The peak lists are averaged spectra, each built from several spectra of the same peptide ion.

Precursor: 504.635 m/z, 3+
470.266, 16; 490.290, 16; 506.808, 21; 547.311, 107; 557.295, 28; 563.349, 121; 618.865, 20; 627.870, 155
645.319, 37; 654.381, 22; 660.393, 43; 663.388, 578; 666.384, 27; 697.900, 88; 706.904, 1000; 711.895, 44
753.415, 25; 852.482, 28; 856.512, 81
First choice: VSAELRPVIGTLTR (0.99)
Modified residues: none | Molecular formula: C66H118N20O20 | Cleavages seen: 11 of 13 | Order taken from the database: T11-L12, T13-R14
Peak annotations: 470.266 (internal-AELR) | 490.290 (y4) | 506.808 (y9²⁺) | 547.311 (y5) | 563.349 (y10²⁺) | 618.865 (b12²⁺) | 627.870 (y11²⁺) | 654.381 (y12-H2O²⁺) | 660.393 (y6) | 663.388 (y12²⁺) | 697.900 (y13-H2O²⁺) | 706.904 (y13²⁺) | 753.415 (b7) | 852.482 (b8) | 856.512 (y8)

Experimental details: The material is from Zea mays. Precursors were fragmented using CID.